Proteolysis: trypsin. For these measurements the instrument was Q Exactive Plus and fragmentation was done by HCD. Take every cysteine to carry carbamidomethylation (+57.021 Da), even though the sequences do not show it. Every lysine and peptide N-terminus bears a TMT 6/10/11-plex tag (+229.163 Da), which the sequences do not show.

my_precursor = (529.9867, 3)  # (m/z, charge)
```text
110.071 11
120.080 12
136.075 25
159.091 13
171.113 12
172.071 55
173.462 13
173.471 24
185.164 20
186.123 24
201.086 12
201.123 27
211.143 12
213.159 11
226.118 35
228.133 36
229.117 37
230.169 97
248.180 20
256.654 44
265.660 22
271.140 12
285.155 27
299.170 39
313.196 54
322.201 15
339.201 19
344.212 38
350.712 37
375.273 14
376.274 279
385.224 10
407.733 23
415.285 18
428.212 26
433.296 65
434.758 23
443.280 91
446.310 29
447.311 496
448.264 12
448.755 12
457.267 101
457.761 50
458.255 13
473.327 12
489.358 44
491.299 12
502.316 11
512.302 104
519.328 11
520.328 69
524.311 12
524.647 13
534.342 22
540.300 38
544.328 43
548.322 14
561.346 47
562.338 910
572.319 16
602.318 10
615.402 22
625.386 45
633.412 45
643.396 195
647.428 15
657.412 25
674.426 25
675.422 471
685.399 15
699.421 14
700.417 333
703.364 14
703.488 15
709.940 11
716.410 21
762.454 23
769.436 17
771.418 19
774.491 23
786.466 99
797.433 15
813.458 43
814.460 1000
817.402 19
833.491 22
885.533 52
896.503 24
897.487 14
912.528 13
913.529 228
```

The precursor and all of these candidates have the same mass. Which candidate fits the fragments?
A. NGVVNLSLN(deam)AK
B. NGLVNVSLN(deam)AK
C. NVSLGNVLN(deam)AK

C, NVSLGNVLN(deam)AK. Matching the b and y ions to the spectrum gives 7 for A, 7 for B and 11 for C.

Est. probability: 99%
Marked peaks:
171.11 int(LG)
172.07 int(GN)
185.16 int(VL-CO)
201.12 int(SL)
213.16 int(VL)
229.12 int(LN(deam))
230.17 intact tag
271.14 int(GNV)
285.16 int(LGN)
344.21 b1
376.27 y1
415.29 a2
443.28 b2
447.31 y2
502.32 a3
512.30 b3-H2O
524.31 p-NH3^3
524.65 p-NH3^3+i
544.33 y3-H2O
562.34 y3
615.40 a4
625.39 b4-H2O
643.40 b4
657.41 y4-H2O
675.42 y4
700.42 b5
774.49 y5
786.47 a6
797.43 b6-NH3
814.46 b6
885.53 a7
896.50 b7-NH3
913.53 b7